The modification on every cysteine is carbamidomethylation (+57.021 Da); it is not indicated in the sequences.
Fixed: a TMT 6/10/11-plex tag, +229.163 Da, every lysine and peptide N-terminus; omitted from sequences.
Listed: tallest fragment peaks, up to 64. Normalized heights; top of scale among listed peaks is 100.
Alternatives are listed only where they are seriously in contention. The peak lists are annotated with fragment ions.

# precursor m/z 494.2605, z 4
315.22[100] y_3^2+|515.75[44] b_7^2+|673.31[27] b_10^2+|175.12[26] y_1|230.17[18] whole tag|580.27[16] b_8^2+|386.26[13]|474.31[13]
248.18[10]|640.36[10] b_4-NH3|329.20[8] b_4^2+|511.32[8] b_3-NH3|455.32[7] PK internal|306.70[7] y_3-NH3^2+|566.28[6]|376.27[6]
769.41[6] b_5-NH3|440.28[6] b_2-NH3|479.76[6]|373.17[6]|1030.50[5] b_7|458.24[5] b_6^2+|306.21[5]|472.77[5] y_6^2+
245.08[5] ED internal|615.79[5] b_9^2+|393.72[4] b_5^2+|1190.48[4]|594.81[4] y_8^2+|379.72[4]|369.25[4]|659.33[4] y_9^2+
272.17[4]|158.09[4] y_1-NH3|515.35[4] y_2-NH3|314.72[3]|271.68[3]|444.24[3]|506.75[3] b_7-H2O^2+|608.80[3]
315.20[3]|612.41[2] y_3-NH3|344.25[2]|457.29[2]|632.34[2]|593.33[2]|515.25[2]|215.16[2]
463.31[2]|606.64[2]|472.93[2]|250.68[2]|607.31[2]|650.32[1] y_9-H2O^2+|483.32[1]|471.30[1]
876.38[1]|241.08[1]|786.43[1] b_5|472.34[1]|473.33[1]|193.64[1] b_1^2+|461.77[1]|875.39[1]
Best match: RAAEEEDEADPKR
Match probability: 99%
Could also be: n/a
Monoisotopic mass: 1973.0220 Da | Error: -4.6 ppm | Source protein: Parathymosin (PTMS, P20962) | Protein positions: 81-93 | Species: Homo sapiens | Measured neutral mass: 1973.013 Da

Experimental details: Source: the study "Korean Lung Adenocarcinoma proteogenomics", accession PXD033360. Species of origin: Homo sapiens. Sample details: material: lung tissue; clinical group: never-smoker lung adenocarcinoma without EGFR or ALK alteration; extract: tryptic peptides, high-pH reversed-phase fraction, global proteome; fraction: 3. The proteins underwent trypsin digestion. For these measurements the instrument was Q Exactive and fragmentation was done by HCD.